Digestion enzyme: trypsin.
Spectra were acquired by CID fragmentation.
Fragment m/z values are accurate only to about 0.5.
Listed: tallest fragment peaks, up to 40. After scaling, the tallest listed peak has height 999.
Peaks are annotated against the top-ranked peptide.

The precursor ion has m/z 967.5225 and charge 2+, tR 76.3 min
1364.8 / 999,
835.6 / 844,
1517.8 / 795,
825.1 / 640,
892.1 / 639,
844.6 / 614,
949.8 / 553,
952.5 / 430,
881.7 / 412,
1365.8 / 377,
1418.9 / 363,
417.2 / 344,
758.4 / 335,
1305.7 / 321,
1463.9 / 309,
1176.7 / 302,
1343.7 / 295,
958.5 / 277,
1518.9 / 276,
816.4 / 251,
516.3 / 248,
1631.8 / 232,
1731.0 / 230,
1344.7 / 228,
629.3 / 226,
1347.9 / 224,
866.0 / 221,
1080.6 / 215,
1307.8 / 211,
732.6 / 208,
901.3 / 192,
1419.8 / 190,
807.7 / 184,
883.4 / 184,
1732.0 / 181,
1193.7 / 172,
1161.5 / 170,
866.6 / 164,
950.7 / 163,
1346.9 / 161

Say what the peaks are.
417.2	y4
516.3	y5
629.3	y6
758.4	y7
952.5	y8
1080.6	y9
1193.7	y10
1307.8	y11
1364.8	y12
1463.9	y13
732.6	y13²⁺
825.1	y15²⁺
881.7	y16²⁺
1176.7	b11
1305.7	b12
1418.9	b13
1517.8	b14
1631.8	b15
1731.0	b16
866.0	b16²⁺
958.5	parent-H2O²⁺
1365.8	y12 iso1
1419.8	b13 iso1
1518.9	b14 iso1
1732.0	b16 iso1

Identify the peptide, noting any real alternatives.
ATIGQVGNLQH(cam)ELVNVGK, 0.90

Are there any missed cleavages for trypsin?
No missed cleavages.

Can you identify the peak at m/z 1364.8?
The ion observed at m/z 1364.8 is y12. It represents the last 12 residues (GNLQHELVNVGK), charge 1+.

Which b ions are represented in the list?
b11, b12, b13, b14, b15 and b16.